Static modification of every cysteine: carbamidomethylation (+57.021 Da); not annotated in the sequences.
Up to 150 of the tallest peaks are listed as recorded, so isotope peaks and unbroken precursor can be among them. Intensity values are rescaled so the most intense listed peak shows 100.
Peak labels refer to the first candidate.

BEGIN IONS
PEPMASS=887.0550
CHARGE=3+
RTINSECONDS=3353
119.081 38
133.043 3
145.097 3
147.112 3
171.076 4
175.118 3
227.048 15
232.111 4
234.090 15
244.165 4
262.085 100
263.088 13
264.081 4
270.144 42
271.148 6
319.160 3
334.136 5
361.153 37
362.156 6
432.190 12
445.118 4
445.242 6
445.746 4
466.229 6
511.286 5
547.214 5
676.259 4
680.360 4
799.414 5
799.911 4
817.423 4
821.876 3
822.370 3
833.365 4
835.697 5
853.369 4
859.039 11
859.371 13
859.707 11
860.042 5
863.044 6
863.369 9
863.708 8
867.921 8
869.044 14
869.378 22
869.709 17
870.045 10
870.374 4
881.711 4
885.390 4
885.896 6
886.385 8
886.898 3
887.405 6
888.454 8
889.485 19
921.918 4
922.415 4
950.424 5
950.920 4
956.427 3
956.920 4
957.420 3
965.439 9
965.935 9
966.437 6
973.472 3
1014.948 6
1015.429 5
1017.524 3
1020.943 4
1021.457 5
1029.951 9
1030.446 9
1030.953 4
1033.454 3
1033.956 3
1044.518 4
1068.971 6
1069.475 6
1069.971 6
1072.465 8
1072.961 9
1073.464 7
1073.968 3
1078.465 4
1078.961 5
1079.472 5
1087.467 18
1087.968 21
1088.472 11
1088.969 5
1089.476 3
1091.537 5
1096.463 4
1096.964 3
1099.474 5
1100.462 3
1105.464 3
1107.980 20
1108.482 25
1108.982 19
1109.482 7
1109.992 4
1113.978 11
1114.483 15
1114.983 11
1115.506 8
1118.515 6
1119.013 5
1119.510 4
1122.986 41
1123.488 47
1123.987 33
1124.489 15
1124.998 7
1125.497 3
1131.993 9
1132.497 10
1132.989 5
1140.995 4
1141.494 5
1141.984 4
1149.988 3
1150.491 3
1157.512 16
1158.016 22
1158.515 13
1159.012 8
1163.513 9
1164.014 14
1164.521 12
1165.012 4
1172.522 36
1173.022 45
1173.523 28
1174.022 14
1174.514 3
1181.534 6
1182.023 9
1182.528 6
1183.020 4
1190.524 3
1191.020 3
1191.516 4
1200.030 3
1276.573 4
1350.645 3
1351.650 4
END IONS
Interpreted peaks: 147.112 [y1], 319.160 [y3], 466.229 [y4], 680.360 [y6], 817.423 [y7], 1017.524 [y9], 853.369 [y21+++], 262.085 [b2], 361.153 [b3], 432.190 [b4], 547.214 [b5], 676.259 [b6], 799.414 [y7-H2O], 1140.995 [y19-H2O++], 234.090 [a2], 133.043 [imm(C(cam))], 263.088 [b2 isotope], 362.156 [b3 isotope], 1141.494 [y19-H2O++ isotope]
Hits: {"TCVADESAENCDK(+162.05)SLHTLFGDK": 0.75}
Precursor neutral mass: 2658.143 Da

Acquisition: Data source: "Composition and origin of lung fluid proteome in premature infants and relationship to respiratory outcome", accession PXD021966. The analysed material came from Homo sapiens. Conditions of this sample: material: tracheal aspirate; clinical group: intubated premature infant with lung injury. Proteins were digested with trypsin. MS/MS on Q Exactive, fragmentation by HCD.